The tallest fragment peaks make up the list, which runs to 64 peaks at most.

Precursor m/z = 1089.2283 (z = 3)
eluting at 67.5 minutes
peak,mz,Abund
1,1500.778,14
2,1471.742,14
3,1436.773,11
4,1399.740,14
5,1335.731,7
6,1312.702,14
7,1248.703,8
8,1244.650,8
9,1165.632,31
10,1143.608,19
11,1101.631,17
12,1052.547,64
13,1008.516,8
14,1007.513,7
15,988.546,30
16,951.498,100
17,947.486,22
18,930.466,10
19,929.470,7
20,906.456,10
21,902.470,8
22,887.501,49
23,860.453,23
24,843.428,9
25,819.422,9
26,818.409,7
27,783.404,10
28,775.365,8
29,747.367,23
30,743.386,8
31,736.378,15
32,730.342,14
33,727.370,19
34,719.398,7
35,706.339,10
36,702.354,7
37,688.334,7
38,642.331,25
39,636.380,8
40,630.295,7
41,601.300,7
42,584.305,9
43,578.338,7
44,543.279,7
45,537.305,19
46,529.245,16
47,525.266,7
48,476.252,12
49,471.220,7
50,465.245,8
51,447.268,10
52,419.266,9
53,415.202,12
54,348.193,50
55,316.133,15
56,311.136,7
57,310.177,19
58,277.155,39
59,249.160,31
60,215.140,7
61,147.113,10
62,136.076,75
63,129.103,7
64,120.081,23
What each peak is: 147.11 (y1); 310.18 (y2); 537.31 (y4); 636.38 (y5); 783.40 (y6); 951.50 (y8); 476.25 (y8^2); 1052.55 (y9); 1165.63 (y10); 1312.70 (y11); 1399.74 (y12); 1500.78 (y13); 277.16 (b2); 348.19 (b3); 747.37 (b7); 860.45 (b8); 947.49 (b9); 1143.61 (b11); 1244.65 (b12); 129.10 (y1-H2O); 887.50 (y8-CH4SO); 988.55 (y9-CH4SO); 1101.63 (y10-CH4SO); 1248.70 (y11-CH4SO); 1335.73 (y12-CH4SO); 601.30 (b6-NH3); 730.34 (b7-NH3); 843.43 (b8-NH3); 929.47 (b9-H2O); 930.47 (b9-NH3); 1471.74 (b15-H2O); 249.16 (a2); 215.14 (LT internal); 316.13 (PAM[+15.9949] internal); 415.20 (PAM[+15.9949]V internal); 529.25 (PAM[+15.9949]VN internal); 543.28 (PVTGTS internal); 642.33 (PAM[+15.9949]VNI internal); 120.08 (Imm-F); 136.08 (Imm-Y)
Sequence: YIAVGNEISPVTGTSYLTSFLTPAM[+15.9949]VNIYK
Confidence: confident
PTMs: oxidation on M25; Molecular formula: C150H233N33O46S; Monoisotopic mass: 3264.6628 Da; Precursor mass error: +0.1 ppm; Matched intensity: 81%; Bond coverage: 18 of 29; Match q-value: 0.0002; Order taken from the database: Y1-I2, V4-E7, P10-V11, G13-L17, P23-A24, N27-I28

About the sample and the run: The protease here was trypsin. The peptide ions were fragmented by HCD.